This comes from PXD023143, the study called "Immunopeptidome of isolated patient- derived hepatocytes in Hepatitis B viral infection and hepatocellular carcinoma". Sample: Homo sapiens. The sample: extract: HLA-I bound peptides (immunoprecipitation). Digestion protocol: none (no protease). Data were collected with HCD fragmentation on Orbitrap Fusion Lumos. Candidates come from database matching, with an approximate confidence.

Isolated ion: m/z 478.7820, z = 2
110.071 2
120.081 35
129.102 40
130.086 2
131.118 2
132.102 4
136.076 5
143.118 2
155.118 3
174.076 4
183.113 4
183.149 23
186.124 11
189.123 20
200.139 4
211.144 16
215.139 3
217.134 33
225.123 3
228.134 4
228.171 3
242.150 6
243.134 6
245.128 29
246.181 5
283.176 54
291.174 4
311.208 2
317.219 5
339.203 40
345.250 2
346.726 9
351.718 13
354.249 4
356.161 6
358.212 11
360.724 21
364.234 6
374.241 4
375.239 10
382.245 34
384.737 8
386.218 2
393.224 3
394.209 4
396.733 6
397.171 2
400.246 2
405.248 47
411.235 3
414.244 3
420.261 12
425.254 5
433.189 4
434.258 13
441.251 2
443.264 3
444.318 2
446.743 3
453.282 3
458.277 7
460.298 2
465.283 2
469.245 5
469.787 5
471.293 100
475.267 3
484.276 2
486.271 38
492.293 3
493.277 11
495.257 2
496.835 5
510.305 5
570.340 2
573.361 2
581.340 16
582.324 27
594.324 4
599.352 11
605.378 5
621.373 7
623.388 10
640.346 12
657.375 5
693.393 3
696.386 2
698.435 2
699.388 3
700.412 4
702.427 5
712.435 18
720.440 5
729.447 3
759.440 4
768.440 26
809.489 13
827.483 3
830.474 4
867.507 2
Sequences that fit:
  FPLQPGKVA (confidence 99%)
Chemical formula: C46H73N11O11 | Explained intensity: 67% | Bonds covered: 8 of 8 | Protein: Trafficking protein particle complex subunit 9 (TRAPPC9, Q96Q05) | Location: 778-786 | Measured neutral mass: 955.549 Da
Matched peaks: {"120.08": "imm. F", "183.15": "int(PL-CO)", "186.12": "int(GK)", "189.12": "y2", "211.14": "int(PL)", "217.13": "a2", "228.17": "int(KV)", "242.15": "int(LQ)", "245.13": "b2", "283.18": "int(PGK)", "317.22": "y3", "339.20": "int(PLQ)", "358.21": "b3", "374.24": "y4", "382.25": "int(PGKV)", "396.73": "y8-NH3^2", "405.25": "y8^2", "411.24": "int(QPGK)", "425.25": "b8-H2O^2", "434.26": "b8^2", "458.28": "a4", "469.25": "b4-NH3", "471.29": "y5", "486.27": "b4", "493.28": "int(PLQPG)", "582.32": "y6-NH3", "599.35": "y6", "621.37": "int(PLQPGK)", "640.35": "b6", "712.44": "y7", "768.44": "b7", "809.49": "y8", "867.51": "b8"}